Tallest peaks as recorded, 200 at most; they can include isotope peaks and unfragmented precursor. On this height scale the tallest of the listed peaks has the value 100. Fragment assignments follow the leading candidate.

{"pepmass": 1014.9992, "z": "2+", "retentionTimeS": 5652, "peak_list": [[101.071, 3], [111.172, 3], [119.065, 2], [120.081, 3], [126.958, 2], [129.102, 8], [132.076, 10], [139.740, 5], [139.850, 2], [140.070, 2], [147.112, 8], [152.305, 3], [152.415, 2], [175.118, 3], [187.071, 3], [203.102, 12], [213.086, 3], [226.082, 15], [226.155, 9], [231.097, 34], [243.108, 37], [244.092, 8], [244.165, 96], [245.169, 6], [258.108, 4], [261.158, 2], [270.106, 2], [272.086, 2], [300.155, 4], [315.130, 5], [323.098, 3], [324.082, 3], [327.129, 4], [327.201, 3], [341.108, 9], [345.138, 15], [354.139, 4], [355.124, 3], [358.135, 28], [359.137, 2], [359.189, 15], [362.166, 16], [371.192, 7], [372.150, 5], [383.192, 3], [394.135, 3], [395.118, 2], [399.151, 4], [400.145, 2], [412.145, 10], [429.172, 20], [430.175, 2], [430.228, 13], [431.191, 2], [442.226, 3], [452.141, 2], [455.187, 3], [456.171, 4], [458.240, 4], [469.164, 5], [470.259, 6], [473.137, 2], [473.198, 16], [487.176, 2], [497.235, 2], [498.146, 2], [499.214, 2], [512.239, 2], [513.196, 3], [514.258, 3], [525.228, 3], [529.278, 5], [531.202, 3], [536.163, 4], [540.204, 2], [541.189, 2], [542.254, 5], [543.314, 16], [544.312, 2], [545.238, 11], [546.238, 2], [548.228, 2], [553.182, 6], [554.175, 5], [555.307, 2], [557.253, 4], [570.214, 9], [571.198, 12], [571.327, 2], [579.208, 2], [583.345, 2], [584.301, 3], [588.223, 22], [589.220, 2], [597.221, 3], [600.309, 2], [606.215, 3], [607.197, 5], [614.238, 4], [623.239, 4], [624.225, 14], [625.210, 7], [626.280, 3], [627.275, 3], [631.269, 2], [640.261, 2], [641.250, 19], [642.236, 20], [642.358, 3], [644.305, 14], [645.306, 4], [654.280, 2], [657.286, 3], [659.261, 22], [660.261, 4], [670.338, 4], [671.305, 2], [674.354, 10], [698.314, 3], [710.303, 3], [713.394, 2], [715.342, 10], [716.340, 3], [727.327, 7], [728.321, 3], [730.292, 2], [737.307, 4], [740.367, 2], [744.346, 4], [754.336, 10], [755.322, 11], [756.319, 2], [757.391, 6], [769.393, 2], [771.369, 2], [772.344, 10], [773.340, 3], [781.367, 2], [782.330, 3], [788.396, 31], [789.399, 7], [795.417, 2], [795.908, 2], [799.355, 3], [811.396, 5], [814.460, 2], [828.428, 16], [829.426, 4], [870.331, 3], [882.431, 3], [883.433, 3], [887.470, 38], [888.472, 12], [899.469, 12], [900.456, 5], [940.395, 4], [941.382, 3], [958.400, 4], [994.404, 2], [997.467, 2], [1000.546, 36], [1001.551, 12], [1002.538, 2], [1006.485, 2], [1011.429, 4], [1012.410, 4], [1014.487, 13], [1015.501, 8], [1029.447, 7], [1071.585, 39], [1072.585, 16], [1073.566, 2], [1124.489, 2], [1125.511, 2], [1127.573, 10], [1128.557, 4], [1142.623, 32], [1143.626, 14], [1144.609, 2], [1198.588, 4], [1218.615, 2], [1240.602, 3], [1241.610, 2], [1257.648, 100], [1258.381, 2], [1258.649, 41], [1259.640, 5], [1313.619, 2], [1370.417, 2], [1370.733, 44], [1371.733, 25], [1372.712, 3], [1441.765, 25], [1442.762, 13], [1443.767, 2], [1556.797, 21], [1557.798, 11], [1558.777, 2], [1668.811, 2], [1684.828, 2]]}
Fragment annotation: 101.071 is imm Q; 129.102 is y1-H2O; 147.112 is y1; 187.071 is internal DA; 203.102 is a2; 213.086 is b2-H2O; 226.082 is internal EN-H2O; 226.155 is y2-H2O; 231.097 is b2; 243.108 is internal NQ; 244.092 is internal EN; 244.165 is y2; 245.169 is y2 isotope; 258.108 is internal DAA; 300.155 is internal DAI; 315.130 is internal QDA; 327.129 is b3-H2O; 327.201 is internal IVN; 345.138 is b3; 354.139 is internal ENQ-H2O; 358.135 is internal NQD; 359.137 is internal NQD isotope; 359.189 is y3; 371.192 is internal AIDA; 372.150 is internal ENQ; 429.172 is internal NQDA; 430.175 is internal NQDA isotope; 430.228 is y4; 431.191 is internal MLAD; 455.187 is b4-H2O; 456.171 is b4-NH3; 458.240 is internal IVNM; 473.198 is b4; 487.176 is internal ENQD; 543.314 is y5; 544.312 is y5 isotope; 570.214 is b5-H2O; 571.198 is b5-NH3; 588.223 is b5; 631.269 is a6; 641.250 is b6-H2O; 642.236 is b6-NH3; 659.261 is b6; 660.261 is b6 isotope; 674.354 is y6; 744.346 is a7; 754.336 is b7-H2O; 755.322 is b7-NH3; 756.319 is b7-NH3 isotope; 771.369 is y7-NH3; 772.344 is b7; 788.396 is y7; 789.399 is y7 isotope; 887.470 is y8; 888.472 is y8 isotope; 940.395 is b9-H2O; 941.382 is b9-NH3; 958.400 is b9; 1000.546 is y9; 1001.551 is y9 isotope; 1006.485 is precursor-NH3^2+; 1011.429 is b10-H2O; 1012.410 is b10-NH3; 1029.447 is b10; 1071.585 is y10; 1072.585 is y10 isotope; 1125.511 is b11-NH3; 1142.623 is y11; 1143.626 is y11 isotope; 1257.648 is y12; 1258.649 is y12 isotope; 1370.733 is y13; 1371.733 is y13 isotope; 1441.765 is y14; 1442.762 is y14 isotope; 1443.767 is y14 2nd isotope; 1556.797 is y15; 1557.798 is y15 isotope
Putative peptide: TENQDAIDAAIVNMLADPK (secure, 99%)
Elemental formula: C85H141N23O32S; Share of listed intensity explained: 70%; Observed mass: 2027.984 Da; Residues the ladder does not order: T1-E2

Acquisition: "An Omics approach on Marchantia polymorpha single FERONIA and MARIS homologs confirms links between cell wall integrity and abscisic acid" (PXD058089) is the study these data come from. The biological source of the sample is Marchantia polymorpha. Recorded for this sample: run type: fraction series; material: thallus with rhizoids; pooled conditions: Tak-1, Tak-2, Mpfer-1, Mpmri-1; extract: strong cation exchange fractionation; fraction: SCX fraction 5. Digestion enzyme: trypsin. The measurements used Q Exactive Plus as the mass spectrometer and HCD for fragmentation.